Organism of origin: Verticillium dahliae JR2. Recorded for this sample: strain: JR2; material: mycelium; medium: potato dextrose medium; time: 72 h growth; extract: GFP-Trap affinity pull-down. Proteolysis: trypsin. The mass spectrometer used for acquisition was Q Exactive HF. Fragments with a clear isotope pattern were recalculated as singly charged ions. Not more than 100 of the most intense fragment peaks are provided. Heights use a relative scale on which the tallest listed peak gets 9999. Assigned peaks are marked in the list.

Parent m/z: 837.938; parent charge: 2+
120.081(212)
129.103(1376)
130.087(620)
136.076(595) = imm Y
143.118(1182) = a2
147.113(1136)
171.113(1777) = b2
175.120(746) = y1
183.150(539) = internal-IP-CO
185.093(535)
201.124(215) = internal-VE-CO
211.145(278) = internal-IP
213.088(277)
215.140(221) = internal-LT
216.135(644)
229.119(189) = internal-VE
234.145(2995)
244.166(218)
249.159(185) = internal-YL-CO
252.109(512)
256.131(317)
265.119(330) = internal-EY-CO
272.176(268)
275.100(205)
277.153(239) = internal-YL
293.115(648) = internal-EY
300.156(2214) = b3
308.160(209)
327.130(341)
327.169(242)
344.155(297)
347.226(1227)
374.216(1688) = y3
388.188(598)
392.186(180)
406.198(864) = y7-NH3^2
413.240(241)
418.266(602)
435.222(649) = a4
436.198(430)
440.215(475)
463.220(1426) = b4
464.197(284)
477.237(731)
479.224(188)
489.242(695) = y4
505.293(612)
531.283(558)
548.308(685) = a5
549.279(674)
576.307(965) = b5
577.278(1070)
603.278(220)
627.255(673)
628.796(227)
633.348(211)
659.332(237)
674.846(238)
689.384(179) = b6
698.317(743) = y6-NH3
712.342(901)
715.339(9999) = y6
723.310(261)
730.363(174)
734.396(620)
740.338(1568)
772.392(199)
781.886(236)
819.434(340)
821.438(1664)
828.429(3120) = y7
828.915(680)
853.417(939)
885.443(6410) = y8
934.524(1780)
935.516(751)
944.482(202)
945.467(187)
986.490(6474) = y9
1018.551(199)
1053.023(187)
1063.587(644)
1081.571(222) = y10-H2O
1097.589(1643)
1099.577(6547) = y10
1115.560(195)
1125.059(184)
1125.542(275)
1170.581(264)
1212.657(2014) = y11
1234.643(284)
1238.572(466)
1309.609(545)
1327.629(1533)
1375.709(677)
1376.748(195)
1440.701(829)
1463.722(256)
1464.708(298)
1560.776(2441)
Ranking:
1) AVEYLLTGIPEDAQR, firm, 99%
Formula: C74H119N19O25
Calculated mass: 1673.8625 Da
Order not fixed by the main ion series: A1-V2, P10-E11, A13-Q14